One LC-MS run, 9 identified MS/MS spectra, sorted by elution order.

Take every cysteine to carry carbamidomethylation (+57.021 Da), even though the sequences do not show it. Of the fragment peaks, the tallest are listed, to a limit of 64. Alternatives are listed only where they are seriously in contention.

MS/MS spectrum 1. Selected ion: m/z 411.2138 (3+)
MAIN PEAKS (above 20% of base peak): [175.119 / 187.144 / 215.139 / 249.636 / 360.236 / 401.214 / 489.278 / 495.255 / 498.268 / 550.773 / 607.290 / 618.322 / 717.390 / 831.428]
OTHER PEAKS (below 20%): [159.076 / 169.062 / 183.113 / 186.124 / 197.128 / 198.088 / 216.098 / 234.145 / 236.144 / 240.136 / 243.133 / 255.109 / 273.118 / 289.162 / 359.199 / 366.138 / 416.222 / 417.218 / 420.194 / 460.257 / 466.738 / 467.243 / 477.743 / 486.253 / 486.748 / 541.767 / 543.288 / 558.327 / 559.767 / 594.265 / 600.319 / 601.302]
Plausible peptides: {"LEGTNVEEGKR": "high, 99%"}
Peak annotations:
159.076: GT internal
175.119: y(1)
186.124: GK internal
198.088: TN-H2O internal
215.139: a(2)
216.098: TN internal
243.133: b(2)
255.109: GTN-H2O internal
273.118: GTN internal
359.199: y(6) 2+
360.236: y(3)
416.222: y(7) 2+
466.738: y(8) 2+
486.253: y(9)-H2O 2+
486.748: y(9)-NH3 2+
489.278: y(4)
495.255: y(9) 2+
550.773: y(10)-H2O 2+
600.319: y(5)-H2O
601.302: y(5)-NH3
618.322: y(5)
717.390: y(6)
831.428: y(7)

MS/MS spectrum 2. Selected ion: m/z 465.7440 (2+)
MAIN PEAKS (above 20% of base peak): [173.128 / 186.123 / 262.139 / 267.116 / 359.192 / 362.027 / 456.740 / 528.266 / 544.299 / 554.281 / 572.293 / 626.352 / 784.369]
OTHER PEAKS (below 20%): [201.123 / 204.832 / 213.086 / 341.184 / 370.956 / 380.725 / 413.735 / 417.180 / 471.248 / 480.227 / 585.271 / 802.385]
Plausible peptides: {"RGWATPDK": "high, 98%"}
Peak annotations:
213.086: PD internal
262.139: y(2)
341.184: y(3)-H2O
359.192: y(3)
456.740: precursor-H2O 2+
471.248: b(4)
544.299: a(5)
554.281: b(5)-H2O
572.293: b(5)
784.369: b(7)

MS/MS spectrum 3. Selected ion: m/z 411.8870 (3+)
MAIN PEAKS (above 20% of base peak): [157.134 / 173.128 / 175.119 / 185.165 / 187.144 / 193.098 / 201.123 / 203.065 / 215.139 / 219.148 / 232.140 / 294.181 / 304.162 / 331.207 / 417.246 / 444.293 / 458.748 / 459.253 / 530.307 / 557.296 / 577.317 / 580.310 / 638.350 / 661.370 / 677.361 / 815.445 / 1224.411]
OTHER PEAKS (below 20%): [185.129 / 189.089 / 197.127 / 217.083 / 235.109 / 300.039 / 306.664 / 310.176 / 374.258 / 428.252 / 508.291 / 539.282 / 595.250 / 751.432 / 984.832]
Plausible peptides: {"KGIEEPYLER": "high, 99%"}
Peak annotations:
175.119: y(1)
304.162: y(2)
417.246: y(3)
428.252: b(4)
539.282: b(5)-H2O
557.296: b(5)
580.310: y(4)
677.361: y(5)

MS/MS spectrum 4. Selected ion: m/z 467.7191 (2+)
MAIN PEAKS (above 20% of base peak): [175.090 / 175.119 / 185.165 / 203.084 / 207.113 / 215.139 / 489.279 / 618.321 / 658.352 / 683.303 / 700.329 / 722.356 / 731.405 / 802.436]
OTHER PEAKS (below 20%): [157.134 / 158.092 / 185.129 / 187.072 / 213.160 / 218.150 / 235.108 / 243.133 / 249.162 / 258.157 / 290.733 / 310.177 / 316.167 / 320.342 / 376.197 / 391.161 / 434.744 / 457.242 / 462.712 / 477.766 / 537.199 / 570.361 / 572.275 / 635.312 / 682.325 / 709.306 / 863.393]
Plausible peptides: {"AYQDFYK": "high, 99%"}
Peak annotations:
207.113: a(2)
235.108: b(2)
310.177: y(2)
391.161: QDF internal
457.242: y(3)
572.275: y(4)
682.325: y(5)-H2O
683.303: y(5)-NH3
700.329: y(5)
863.393: y(6)
Probable co-eluting peptide: MAIELNSR, charge 2, m/z 467.25; its peaks: y(1) 175.119, b(2) 203.084, b(3) 316.167, y(3) 376.197, y(4) 489.279, y(5) 618.321, y(6) 731.405

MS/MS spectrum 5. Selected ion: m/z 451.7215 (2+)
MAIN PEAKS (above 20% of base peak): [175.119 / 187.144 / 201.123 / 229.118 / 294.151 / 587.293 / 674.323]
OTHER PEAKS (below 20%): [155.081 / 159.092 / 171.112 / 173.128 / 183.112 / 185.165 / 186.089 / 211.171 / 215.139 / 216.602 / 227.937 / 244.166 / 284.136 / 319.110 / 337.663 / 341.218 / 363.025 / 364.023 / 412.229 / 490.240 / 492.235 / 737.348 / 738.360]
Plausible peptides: {"DLSPWER": "fairly high, 95%"}
Peak annotations:
159.092: immonium W
175.119: y(1)
201.123: a(2)
229.118: b(2)
294.151: y(4) 2+
337.663: y(5) 2+
490.240: y(3)
587.293: y(4)
674.323: y(5)

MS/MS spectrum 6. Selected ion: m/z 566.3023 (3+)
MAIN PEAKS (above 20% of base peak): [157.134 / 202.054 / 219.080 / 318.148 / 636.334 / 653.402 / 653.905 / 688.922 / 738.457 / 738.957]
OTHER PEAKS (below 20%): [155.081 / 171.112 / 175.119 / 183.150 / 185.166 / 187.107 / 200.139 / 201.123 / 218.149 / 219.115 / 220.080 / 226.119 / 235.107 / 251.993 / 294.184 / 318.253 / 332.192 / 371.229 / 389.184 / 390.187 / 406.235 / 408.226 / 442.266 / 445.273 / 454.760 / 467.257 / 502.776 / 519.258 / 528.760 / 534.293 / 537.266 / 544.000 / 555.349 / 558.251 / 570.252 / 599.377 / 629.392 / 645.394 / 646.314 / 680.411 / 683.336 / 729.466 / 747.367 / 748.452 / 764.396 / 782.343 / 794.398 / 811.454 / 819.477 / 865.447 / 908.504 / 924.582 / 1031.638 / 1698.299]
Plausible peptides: {"ALKELYNTQVENFK": "high, 99%"}
Peak annotations:
157.134: a(2)
294.184: y(2)
408.226: y(3)
442.266: b(4)
467.257: b(8) 2+
519.258: y(4)-H2O
537.266: y(4)
555.349: b(5)
636.334: y(5)
747.367: y(6)-NH3
764.396: y(6)
865.447: y(7)

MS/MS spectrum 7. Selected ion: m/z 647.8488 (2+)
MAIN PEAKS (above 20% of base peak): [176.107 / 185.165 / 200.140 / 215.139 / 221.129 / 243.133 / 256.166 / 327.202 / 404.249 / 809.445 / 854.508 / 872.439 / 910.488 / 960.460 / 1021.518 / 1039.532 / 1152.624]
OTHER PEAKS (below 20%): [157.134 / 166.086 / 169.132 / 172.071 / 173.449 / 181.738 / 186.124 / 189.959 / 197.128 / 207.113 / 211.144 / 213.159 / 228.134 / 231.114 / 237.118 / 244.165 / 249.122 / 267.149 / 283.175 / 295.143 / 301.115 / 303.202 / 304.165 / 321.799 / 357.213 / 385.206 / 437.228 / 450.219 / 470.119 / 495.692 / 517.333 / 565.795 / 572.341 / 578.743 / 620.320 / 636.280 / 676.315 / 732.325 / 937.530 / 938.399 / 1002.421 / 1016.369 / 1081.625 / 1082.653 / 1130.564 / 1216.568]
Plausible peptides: {"AALETYEITGVK": "high, 99%"}
Peak annotations:
256.166: b(3)
303.202: y(3)
357.213: a(4)
385.206: b(4)
404.249: y(4)
517.333: y(5)
809.445: y(7)
910.488: y(8)
1021.518: y(9)-H2O
1039.532: y(9)
1130.564: b(11)-H2O
1152.624: y(10)

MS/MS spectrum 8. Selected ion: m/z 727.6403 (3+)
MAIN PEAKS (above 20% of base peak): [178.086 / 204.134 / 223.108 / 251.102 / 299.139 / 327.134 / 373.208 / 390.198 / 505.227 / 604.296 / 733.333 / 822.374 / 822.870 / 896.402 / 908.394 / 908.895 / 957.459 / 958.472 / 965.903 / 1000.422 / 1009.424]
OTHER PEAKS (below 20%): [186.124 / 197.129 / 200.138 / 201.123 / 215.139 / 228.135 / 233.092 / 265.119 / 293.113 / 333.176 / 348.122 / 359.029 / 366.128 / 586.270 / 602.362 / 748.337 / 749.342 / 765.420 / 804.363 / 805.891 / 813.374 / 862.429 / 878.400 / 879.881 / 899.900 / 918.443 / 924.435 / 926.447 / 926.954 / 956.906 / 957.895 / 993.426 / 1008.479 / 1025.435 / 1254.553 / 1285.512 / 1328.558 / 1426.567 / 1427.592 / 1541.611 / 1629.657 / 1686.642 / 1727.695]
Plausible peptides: {"YSDGDFRWEEYEVDGEGK": "high, 99%"}
Peak annotations:
186.124: y(2)-H2O
204.134: y(2)
223.108: a(2)
233.092: b(2)-H2O
251.102: b(2)
265.119: EY-CO internal
293.113: EY internal
333.176: y(3)
348.122: b(3)-H2O
366.128: b(3)
390.198: y(4)
505.227: y(5)
604.296: y(6)
733.333: y(7)
813.374: y(13)-H2O 2+
822.374: y(13) 2+
822.870: y(13) 2+ 13C
878.400: y(8)-H2O
879.881: y(14) 2+
896.402: y(8)
908.394: y(15) 2+
908.895: y(15) 2+ 13C
956.906: y(16)-H2O 2+
965.903: y(16) 2+
1000.422: y(17)-H2O 2+
1009.424: y(17) 2+
1025.435: y(9)
1285.512: b(10)

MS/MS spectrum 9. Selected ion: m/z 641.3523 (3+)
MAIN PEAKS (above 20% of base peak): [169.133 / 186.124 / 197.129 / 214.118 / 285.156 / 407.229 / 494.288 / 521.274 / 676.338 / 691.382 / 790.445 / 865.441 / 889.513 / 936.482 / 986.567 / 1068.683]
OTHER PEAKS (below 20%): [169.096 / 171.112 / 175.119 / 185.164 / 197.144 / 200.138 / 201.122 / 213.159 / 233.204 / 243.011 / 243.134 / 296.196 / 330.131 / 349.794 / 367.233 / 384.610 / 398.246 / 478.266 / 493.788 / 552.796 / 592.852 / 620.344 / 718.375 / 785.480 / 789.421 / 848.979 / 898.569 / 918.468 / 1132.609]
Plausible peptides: {"LFKEEAFAPVVAVNPYK": "high, 99%"}
Peak annotations:
169.096: AP internal
169.133: PV-CO internal
171.112: VA internal
186.124: b(3)-H2O 2+
197.129: PV internal
214.118: VN internal
285.156: AVN internal
296.196: PVV internal
330.131: EEA internal
367.233: APVV internal
407.229: y(3)
493.788: y(9) 2+
494.288: y(9) 2+ 13C
521.274: y(4)
620.344: y(5)
691.382: y(6)
718.375: b(6)
790.445: y(7)
865.441: b(7)
889.513: y(8)
918.468: b(8)-H2O
936.482: b(8)
986.567: y(9)
1132.609: b(10)

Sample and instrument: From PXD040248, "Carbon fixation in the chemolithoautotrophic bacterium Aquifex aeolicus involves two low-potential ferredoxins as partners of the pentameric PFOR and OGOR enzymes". The sample was obtained from Aquifex aeolicus. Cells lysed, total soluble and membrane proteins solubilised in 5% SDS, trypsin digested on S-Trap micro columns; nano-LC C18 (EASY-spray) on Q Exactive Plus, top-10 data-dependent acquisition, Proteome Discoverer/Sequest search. The sample: strain: VF5; material: cells; medium: SME mineral medium with H2/CO2 and thiosulfate; time: late exponential phase; extract: soluble fraction. The enzyme used for digestion was trypsin. The fragmentation method was HCD.